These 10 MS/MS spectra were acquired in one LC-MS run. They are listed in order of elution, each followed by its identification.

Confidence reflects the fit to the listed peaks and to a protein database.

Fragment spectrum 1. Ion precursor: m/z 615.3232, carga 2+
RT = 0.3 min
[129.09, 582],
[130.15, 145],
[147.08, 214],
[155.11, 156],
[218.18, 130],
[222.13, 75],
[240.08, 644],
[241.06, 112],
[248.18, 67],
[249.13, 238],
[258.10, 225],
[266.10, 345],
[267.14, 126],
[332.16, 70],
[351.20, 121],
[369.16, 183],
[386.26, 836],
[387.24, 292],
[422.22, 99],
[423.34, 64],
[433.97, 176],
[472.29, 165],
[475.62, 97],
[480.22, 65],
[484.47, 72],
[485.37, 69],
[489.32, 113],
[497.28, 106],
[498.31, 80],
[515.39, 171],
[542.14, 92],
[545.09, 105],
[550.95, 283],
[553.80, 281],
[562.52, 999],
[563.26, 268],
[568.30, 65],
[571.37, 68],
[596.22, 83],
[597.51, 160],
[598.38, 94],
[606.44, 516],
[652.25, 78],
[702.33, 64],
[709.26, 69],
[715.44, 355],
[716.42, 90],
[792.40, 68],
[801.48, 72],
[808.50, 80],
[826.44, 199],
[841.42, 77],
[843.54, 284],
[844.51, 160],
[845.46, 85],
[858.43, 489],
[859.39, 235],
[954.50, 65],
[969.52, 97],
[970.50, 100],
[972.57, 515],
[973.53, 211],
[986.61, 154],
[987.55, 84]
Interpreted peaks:
ion	m/z
y4	386.26
y1-H2O	129.09
precursor-H2O++	606.44
y9	972.57
y7	715.44
b3	387.24
y8	843.54
y10++	550.95
b2 or y5++	258.10
y1	147.08
y9 M+1	973.53
b7-H2O or y8-NH3	826.44
b3-H2O	369.16
y5 or b4	515.39
y2	218.18
b4-H2O	497.28
y7 M+1	716.42
y9-H2O	954.50
Peptide candidates:
* EKEQVTEPAAK (prob. 0.99)
Molecular formula: C52H88N14O20; Monoisotopic mass: 1228.6299 Da; Mass error: +1.6 ppm; Matched intensity: 42%; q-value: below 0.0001

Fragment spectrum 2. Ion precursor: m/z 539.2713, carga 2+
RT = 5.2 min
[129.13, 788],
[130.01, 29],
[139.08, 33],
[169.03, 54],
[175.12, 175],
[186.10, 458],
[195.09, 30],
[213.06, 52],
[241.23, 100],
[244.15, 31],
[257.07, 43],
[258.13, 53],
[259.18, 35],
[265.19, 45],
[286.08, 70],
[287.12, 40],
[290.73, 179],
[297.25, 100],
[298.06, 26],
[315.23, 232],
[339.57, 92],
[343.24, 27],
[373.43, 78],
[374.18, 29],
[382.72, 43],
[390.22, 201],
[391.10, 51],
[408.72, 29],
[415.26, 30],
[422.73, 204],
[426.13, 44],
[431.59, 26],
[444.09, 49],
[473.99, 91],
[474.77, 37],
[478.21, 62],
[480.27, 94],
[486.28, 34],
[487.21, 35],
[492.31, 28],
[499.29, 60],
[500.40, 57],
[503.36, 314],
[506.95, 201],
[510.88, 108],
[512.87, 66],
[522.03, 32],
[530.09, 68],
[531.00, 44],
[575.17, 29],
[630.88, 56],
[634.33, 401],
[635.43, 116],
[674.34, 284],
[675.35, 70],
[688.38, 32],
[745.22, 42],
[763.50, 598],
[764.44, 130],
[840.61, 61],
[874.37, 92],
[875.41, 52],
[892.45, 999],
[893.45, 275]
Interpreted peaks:
ion	m/z
y7	892.45
y6	763.50
b2	186.10
y5	634.33
y4	503.36
y7 M+1	893.45
b3	315.23
y3	390.22
y1	175.12
y6 M+1	764.44
y5 M+1	635.43
y8++	510.88
b3-H2O	297.25
y7-H2O	874.37
b2-NH3	169.03
y3 M+1	391.10
b4-H2O	426.13
y4-NH3	486.28
b6	688.38
b5	575.17
Peptide candidates:
* GKEEMLSQR (prob. 0.99)
Molecular formula: C43H76N14O16S; Monoisotopic mass: 1076.5284 Da; Mass error: -0.4 ppm; Matched intensity: 55%; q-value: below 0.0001

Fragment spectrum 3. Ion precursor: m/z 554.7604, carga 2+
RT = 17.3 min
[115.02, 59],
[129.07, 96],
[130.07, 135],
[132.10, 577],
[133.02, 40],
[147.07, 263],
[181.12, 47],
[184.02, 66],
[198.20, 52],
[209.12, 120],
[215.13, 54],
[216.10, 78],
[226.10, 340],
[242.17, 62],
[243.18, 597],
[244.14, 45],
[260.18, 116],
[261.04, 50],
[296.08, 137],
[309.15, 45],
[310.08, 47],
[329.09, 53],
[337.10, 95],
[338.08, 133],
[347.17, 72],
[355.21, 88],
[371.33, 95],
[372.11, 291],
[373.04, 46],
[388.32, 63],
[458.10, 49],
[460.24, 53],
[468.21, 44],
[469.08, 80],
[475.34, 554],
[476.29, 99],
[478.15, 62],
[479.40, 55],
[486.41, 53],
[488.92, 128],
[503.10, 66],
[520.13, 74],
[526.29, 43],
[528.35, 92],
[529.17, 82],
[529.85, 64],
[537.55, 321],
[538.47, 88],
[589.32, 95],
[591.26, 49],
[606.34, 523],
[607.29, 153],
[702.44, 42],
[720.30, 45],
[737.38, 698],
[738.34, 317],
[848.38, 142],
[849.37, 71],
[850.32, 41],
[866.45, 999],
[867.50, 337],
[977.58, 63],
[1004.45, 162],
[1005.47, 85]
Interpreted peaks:
ion	m/z
y7	866.45
y6	737.38
b2	243.18
y4	475.34
y5	606.34
b2-NH3	226.10
y7 M+1	867.50
y6 M+1	738.34
b3	372.11
y1	147.07
y5 M+1	607.29
y7-H2O	848.38
y1-NH3	130.07
y8-H2O++	488.92
y2	260.18
y4 M+1	476.29
y1-H2O	129.07
y5-NH3	589.32
y3-NH3	371.33
b3-NH3	355.21
b4	503.10
y3	388.32
y2-H2O	242.17
a2	215.13
b3 M+1	373.04
y6-NH3	720.30
Peptide candidates:
* NQEMMSQIK (prob. 0.99)
Molecular formula: C44H77N13O16S2; Monoisotopic mass: 1107.5053 Da; Mass error: +0.9 ppm; Matched intensity: 65%; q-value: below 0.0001

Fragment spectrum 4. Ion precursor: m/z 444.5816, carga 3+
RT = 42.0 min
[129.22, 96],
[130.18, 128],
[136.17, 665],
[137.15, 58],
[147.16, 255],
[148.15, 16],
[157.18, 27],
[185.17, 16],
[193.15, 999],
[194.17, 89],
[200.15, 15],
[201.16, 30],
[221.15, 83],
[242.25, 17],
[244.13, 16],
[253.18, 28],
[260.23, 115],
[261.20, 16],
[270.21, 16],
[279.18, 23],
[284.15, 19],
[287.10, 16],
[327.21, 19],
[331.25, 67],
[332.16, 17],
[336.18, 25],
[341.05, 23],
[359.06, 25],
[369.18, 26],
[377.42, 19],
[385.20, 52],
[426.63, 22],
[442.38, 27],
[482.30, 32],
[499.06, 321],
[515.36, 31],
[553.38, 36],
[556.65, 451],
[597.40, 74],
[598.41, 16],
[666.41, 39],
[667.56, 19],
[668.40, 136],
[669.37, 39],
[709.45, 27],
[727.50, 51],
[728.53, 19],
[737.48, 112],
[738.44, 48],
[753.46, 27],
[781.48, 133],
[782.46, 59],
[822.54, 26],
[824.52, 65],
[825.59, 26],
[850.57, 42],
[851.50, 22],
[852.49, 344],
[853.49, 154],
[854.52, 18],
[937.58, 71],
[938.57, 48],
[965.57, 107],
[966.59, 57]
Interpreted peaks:
ion	m/z
a2	193.15
immonium Y	136.17
y10++	556.65
y9++	499.06
y1	147.16
y1-NH3	130.18
y2	260.23
y1-H2O	129.22
b2	221.15
y3	331.25
y7	727.50
y5	515.36
y7-H2O	709.45
y8++	442.38
b3	336.18
y7 M+1	728.53
Peptide candidates:
* GYDLRPDAIAIK (prob. 0.99)
Molecular formula: C60H98N16O18; Monoisotopic mass: 1330.7245 Da; Mass error: -1.1 ppm; Matched intensity: 59%; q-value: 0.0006

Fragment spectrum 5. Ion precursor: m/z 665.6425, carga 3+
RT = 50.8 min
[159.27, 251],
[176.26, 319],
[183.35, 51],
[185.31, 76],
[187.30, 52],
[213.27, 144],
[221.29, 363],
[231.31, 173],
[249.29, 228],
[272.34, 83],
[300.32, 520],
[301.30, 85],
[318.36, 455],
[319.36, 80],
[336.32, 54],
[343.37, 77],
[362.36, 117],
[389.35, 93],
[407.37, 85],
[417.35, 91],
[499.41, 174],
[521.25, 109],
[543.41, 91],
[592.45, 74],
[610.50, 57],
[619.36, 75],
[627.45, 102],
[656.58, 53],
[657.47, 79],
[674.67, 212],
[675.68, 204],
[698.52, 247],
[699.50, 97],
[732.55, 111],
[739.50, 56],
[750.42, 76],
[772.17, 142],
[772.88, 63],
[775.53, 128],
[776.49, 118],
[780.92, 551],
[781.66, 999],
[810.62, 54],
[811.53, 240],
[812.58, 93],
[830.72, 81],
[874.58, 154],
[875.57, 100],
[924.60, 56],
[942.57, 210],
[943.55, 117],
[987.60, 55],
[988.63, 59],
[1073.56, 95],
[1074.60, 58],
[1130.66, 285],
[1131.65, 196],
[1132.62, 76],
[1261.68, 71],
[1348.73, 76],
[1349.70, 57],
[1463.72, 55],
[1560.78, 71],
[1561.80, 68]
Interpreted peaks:
ion	m/z
y14++	780.92
b3-H2O	318.36
a2	221.29
y6	698.52
y7	811.53
b2	249.29
y4	499.41
y2-NH3 or b2-H2O	231.31
y14-H2O++	772.17
y3	362.36
y13++	732.55
y14+++	521.25
y5	627.45
y6 M+1	699.50
y7 M+1	812.58
b4-H2O	417.35
b10++	543.41
a4	407.37
y15++	830.72
y12	1348.73
a6	619.36
y14	1560.78
y11	1261.68
y14 M+1	1561.80
y12 M+1	1349.70
y5-NH3	610.50
y17++	924.60
y13	1463.72
b3	336.32
Peptide candidates:
* FTSVPDSM(+15.99)GM(+15.99)VLAQHNTK (prob. 0.90)
Molecular formula: C84H135N23O29S2; Monoisotopic mass: 1993.9237 Da; Mass error: -9.1 ppm; Matched intensity: 44%; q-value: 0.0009

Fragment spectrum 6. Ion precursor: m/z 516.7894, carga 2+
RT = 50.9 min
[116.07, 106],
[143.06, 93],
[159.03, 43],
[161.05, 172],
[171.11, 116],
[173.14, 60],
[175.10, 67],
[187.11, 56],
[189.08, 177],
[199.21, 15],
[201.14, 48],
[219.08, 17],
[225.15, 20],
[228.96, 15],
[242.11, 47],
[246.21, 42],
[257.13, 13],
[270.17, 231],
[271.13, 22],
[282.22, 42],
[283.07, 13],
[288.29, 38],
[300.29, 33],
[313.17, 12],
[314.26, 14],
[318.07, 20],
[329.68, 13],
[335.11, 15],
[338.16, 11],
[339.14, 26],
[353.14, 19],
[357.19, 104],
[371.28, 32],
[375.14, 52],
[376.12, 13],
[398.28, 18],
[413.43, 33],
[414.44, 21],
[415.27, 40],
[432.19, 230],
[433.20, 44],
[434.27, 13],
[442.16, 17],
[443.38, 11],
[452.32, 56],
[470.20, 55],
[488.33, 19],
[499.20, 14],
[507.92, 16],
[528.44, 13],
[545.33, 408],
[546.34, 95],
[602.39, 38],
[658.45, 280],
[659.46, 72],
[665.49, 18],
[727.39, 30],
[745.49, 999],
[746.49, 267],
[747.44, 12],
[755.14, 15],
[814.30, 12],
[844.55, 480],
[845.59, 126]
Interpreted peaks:
ion	m/z
y6	745.49
b5	545.33
b6	658.45
y6 M+1	746.49
b3-H2O or y2-H2O	270.17
y3-H2O	357.19
b5 M+1	546.34
b6 M+1	659.46
y1	175.10
y3	375.14
b2	159.03
y3 M+1	376.12
Peptide candidates:
* SAEKEISLR (prob. 0.98)
Molecular formula: C43H77N13O16; Monoisotopic mass: 1031.5611 Da; Mass error: +3.0 ppm; Matched intensity: 50%; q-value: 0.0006

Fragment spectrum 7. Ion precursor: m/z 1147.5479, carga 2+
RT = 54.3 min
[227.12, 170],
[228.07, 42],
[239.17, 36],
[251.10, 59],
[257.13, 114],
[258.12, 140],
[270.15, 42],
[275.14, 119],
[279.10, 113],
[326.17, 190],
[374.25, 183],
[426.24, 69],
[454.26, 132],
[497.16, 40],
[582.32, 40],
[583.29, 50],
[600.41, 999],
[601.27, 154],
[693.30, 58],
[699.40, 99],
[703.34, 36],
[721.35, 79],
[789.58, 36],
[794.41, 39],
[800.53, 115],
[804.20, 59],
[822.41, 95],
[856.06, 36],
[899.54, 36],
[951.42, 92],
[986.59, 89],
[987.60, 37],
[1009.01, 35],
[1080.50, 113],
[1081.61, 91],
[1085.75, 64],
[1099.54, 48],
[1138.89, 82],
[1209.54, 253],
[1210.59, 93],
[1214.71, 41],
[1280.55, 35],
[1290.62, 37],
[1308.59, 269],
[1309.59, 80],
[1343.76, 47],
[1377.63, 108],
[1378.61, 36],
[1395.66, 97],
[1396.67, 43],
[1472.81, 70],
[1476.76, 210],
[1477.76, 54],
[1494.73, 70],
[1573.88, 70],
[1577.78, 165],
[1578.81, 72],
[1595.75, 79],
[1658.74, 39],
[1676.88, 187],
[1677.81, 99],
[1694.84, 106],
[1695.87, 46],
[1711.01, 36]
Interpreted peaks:
ion	m/z
y5	600.41
b11	1308.59
b10	1209.54
b13-H2O	1476.76
b15-H2O	1676.88
y3	374.25
b14-H2O	1577.78
y5 M+1	601.27
y2-NH3	258.12
y2	275.14
y7	800.53
y2-H2O	257.13
b2	279.10
b9	1080.50
b12-H2O	1377.63
b15	1694.84
b15-H2O M+1	1677.81
y6	699.40
b12	1395.66
b7	822.41
b10 M+1	1210.59
b8	951.42
b9 M+1	1081.61
y9	986.59
precursor-H2O++	1138.89
b11 M+1	1309.59
b14	1595.75
b6	721.35
b14-H2O M+1	1578.81
y13	1472.81
y14	1573.88
b13	1494.73
b3	426.24
y10	1085.75
a2	251.10
a6	693.30
b13-H2O M+1	1477.76
y5-NH3	583.29
y12	1343.76
b15 M+1	1695.87
b12 M+1	1396.67
y11	1214.71
b4	497.16
y5-H2O	582.32
a7	794.41
b11-H2O	1290.62
y9 M+1	987.60
y8	899.54
b6-H2O	703.34
y15++	856.06
y15	1711.01
a11	1280.55
Peptide candidates:
* MFFASHTEEEVSVTVPEVQK (prob. 0.90)
Molecular formula: C102H156N24O34S; Monoisotopic mass: 2293.0936 Da; Mass error: -5.4 ppm; Matched intensity: 87%; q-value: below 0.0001

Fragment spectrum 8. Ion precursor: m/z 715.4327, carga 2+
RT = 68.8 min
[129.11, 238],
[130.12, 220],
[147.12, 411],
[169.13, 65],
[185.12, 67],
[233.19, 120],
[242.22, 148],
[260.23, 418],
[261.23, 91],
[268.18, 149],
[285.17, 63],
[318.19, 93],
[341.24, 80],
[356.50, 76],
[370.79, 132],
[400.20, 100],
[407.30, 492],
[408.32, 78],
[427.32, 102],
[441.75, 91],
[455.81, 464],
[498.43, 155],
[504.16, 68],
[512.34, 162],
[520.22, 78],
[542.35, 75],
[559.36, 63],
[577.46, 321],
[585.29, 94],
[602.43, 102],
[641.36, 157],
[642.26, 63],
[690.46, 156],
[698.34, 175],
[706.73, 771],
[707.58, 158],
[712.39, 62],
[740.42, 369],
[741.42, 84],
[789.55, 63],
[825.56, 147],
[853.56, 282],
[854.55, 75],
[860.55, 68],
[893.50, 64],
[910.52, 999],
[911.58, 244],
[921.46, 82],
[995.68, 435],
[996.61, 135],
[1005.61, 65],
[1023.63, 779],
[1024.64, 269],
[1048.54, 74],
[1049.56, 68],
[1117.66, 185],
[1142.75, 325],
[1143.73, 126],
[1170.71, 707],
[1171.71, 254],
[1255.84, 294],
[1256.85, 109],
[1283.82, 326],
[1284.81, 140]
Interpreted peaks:
ion	m/z
b9	910.52
b10	1023.63
precursor-H2O++	706.73
b11	1170.71
y3	407.30
b9++	455.81
y2	260.23
y1	147.12
b7	740.42
b12	1283.82
y5	577.46
b8	853.56
b10 M+1	1024.64
b11 M+1	1171.71
b9 M+1	911.58
y1-H2O	129.11
b10++	512.34
b6	641.36
y6	690.46
b2-NH3	268.18
y2-H2O	242.22
a8	825.56
b7++	370.79
b8++	427.32
b3	400.20
b7 M+1	741.42
y3 M+1	408.32
b8 M+1	854.55
a5	542.35
y8	860.55
b10-H2O	1005.61
b9-NH3	893.50
y5-H2O	559.36
y7	789.55
b6 M+1	642.26
b2	285.17
a7	712.39
Peptide candidates:
* QRDGIAVIGIFLK (prob. 0.95)
Molecular formula: C66H112N18O17; Monoisotopic mass: 1428.8453 Da; Mass error: +3.9 ppm; Matched intensity: 72%; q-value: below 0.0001

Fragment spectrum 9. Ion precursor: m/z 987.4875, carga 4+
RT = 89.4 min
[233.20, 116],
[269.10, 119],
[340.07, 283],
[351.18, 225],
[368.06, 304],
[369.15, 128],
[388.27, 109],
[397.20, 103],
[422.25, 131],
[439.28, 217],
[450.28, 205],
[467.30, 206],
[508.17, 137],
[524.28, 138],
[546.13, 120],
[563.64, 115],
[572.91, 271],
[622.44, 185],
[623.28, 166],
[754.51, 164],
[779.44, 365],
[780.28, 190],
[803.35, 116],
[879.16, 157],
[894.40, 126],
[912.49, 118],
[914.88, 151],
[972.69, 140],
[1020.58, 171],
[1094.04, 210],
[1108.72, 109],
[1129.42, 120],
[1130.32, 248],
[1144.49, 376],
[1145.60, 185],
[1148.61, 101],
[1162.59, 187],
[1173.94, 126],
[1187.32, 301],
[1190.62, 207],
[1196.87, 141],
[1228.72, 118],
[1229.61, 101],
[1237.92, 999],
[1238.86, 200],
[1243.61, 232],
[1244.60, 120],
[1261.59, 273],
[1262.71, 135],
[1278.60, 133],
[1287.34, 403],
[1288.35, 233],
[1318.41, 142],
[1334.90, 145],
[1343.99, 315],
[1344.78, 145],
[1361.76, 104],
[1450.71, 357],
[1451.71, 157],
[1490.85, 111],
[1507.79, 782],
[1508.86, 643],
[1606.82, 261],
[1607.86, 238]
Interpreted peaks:
ion	m/z
y22++	1237.92
y23++	1287.34
b11-H2O	1144.49
y24++	1343.99
y21++	1187.32
b12	1261.59
b12-H2O	1243.61
y19++	1094.04
b11	1162.59
b11-H2O M+1	1145.60
b7	754.51
y24-H2O++	1334.90
b5-H2O	508.17
b12 M+1	1262.71
b9-H2O	894.40
y20++	1129.42
b12-H2O M+1	1244.60
b9	912.49
y22-H2O++	1228.72
y3	388.27
b4	397.20
Peptide candidates:
* EPGLEDLGTYSVIVTDADEDISASHTLTEEELEKLK (prob. 0.90)
Molecular formula: C170H272N40O67; Monoisotopic mass: 3945.9106 Da; Mass error: +2.6 ppm; Matched intensity: 36%; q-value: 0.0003

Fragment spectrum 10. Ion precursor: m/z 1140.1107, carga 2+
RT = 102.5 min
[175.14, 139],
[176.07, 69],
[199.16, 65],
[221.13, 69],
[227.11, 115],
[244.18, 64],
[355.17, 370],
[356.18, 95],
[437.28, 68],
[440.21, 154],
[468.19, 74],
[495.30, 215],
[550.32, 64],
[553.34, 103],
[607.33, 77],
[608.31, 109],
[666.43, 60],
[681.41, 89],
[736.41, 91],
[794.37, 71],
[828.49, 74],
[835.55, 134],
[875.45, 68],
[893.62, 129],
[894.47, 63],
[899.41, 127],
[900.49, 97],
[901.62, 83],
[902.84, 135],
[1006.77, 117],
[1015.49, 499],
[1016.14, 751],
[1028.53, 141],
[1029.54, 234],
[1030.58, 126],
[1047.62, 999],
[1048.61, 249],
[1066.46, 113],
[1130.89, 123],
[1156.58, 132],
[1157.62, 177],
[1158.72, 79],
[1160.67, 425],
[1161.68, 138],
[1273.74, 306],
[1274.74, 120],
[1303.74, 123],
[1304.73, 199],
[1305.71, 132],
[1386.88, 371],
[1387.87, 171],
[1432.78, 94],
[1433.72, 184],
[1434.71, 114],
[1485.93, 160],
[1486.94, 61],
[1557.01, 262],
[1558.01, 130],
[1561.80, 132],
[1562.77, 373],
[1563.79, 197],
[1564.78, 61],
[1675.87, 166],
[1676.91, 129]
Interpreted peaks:
ion	m/z
y10	1047.62
y11	1160.67
y13	1386.88
y12	1273.74
y15	1557.01
y10 M+1	1048.61
y10-H2O	1029.54
y5	495.30
y13 M+1	1387.87
y14	1485.93
y11 M+1	1161.68
y8	835.55
y15 M+1	1558.01
b9	893.62
y12 M+1	1274.74
y6	608.31
y7	736.41
b6-NH3	607.33
y16++	828.49
b8	794.37
b9-H2O	875.45
y3-NH3	244.18
b5-NH3	550.32
b9 M+1	894.47
y14 M+1	1486.94
Peptide candidates:
* MSFSNGVAVLIIPDVQISFGGK (prob. 0.99)
Molecular formula: C104H167N25O30S; Monoisotopic mass: 2278.2031 Da; Mass error: +1.6 ppm; Matched intensity: 44%; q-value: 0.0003

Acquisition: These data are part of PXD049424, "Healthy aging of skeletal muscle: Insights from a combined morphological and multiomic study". Sample from Homo sapiens. Sample details: material: skeletal muscle biopsy; clinical group: healthy (no neuromuscular disorder); extract: whole tissue protein lysate, tryptic digest. The protease here was trypsin. Spectra were acquired by HCD fragmentation; the instrument was Orbitrap Fusion Lumos. MS2 resolution: low (0.5 m/z tolerance).